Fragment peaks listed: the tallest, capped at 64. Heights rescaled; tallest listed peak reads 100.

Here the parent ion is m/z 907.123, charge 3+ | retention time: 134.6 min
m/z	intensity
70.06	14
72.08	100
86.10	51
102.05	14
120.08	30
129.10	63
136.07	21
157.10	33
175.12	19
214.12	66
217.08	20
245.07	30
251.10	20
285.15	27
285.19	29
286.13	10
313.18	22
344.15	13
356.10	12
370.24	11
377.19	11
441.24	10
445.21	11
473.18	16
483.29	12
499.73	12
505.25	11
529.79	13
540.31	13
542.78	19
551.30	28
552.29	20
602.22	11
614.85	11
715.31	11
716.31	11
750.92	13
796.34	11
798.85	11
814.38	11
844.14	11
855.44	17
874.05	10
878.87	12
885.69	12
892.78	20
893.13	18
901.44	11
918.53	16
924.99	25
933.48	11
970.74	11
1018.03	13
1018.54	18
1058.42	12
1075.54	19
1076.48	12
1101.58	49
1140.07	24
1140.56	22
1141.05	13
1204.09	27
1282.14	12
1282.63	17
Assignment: [Carbamyl]-IGVQEDWGAYIEDLKAEITEQLR, probability 0.40; or none of these, probability 0.60
Precursor neutral mass: 2718.347 Da
Annotated peaks: immonium V at 72.08, immonium L/I at 86.10, a1 at 129.10, immonium Y at 136.07, b1 at 157.10, y1 at 175.12, b2 at 214.12, ED internal at 245.07, GVQ internal at 285.15, a3 at 285.19, b3 at 313.18, b4 at 441.24, p-NH3 3+ at 901.44, y16 2+ at 924.99, y17 2+ at 1018.03, y17 2+ isotope at 1018.54, y18 2+ at 1075.54, y19 2+ at 1140.07, y20 2+ at 1204.09, y22 2+ at 1282.14

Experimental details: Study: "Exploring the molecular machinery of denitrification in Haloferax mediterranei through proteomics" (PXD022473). Species sampled: Haloferax mediterranei ATCC 33500. Sample details: strain: R-4 (ATCC 33500); material: membrane fraction (detergent micelles); genotype: wild type; treatment: anaerobic with 50 mM nitrate (denitrifying); time: 6 days anaerobic incubation; medium: 20% salt water with 0.5% yeast extract; extract: Triton X-100 solubilised membrane proteins; method: reversed-phase peptide LC, positive ESI QTOF, Auto MS/MS. Enzymatic digestion was performed using trypsin. Ion dissociation was performed by CID.